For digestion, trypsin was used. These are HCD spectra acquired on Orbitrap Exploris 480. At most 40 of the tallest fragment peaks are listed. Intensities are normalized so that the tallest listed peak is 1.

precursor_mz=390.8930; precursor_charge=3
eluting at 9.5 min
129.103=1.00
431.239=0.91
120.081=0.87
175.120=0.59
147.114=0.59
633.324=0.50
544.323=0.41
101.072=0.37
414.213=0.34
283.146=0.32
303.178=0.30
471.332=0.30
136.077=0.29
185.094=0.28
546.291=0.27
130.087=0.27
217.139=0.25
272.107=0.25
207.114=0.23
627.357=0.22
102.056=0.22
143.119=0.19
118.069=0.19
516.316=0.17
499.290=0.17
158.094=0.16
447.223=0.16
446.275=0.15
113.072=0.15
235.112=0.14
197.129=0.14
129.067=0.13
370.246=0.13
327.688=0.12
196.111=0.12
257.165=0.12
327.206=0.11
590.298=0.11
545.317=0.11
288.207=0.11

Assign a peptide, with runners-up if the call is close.
AKGLEQLQQR
Conf.: high, 99%
Alternatives: none in contention

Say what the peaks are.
[(101.07, "imm. Q"), (102.06, "imm. E"), (120.08, "b3-18(2+)"), (158.09, "y1-17"), (175.12, "y1"), (257.17, "b3"), (303.18, "y2"), (370.25, "b4"), (414.21, "y3-17"), (431.24, "y3"), (499.29, "b5"), (544.32, "y4")]

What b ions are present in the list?
b3, b4 and b5.

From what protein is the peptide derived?
2Fe-2S ferredoxin-type iron-sulfur binding domain protein (DEACI_0771, A0A8S0XXD4), residues 241 to 250.

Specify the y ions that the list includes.
y1, y2, y3 and y4.

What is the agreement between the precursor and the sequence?
The error is +4.7 ppm relative to the theoretical m/z of 390.8912.